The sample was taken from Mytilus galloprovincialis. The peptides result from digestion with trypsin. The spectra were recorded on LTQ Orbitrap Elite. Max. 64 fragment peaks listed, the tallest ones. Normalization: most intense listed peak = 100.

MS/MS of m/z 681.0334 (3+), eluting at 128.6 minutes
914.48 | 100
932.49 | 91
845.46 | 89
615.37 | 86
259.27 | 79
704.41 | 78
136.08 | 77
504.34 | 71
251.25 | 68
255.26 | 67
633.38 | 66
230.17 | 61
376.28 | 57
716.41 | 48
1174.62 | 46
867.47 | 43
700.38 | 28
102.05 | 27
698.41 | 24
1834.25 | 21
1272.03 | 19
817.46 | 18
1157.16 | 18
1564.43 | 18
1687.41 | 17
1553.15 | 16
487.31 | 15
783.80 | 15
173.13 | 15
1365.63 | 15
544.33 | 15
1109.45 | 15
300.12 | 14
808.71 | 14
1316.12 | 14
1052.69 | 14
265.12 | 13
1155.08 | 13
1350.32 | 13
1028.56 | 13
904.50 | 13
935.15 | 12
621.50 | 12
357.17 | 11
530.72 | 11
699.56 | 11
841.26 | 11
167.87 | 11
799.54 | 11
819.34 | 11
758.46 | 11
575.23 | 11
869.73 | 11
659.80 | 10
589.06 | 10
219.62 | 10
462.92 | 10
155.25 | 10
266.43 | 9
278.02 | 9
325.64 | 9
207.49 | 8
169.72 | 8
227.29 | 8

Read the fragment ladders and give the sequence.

The 3+ precursor ion, m/z 681.0334, has neutral mass 2040.078 Da.

y series, read from the C-terminus, starting from water plus a proton (19.018):
y1 376.28: +357.26 = K(+229.16)
y2 504.34: +128.06 = Q
y3 633.38: +129.04 = E
y4 704.41: +71.03 = A
y5 867.47: +163.06 = Y
Step from the last y ion to MH+: 1173.62 = a gap, not read here

b series (read from the N-terminus; start 1.007, a proton):
b ion 544.33: +543.32 = a gap, not read here
b ion 615.37: +71.04 = A
b ion 716.41: +101.04 = T
b ion 845.46: +129.05 = E
b ion 932.49: +87.03 = S
b ion 1174.62: +242.13 = possibly E + L/I

The steps fix [543.32]ATES[242.13]YAEQK(+229.16), where a mass stands for residues that they leave open.

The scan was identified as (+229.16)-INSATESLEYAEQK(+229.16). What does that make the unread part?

- (+229.16)-INS: calculated 543.322, observed 543.32
- LE: calculated 242.127, observed 242.13
Peptide mass: 2040.078 Da (calculated).

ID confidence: confident
Labelled peaks:
immonium E: 102.05
immonium Y: 136.08
intact tag: 230.17
y1+: 376.28
y2-NH3+: 487.31
y2+: 504.34
b3+: 544.33
b4+: 615.37
y3+: 633.38
b5-H2O+: 698.41
y4+: 704.41
b5+: 716.41
a6+: 817.46
b6+: 845.46
y5+: 867.47
b7-H2O+: 914.48
b7+: 932.49
b9+: 1174.62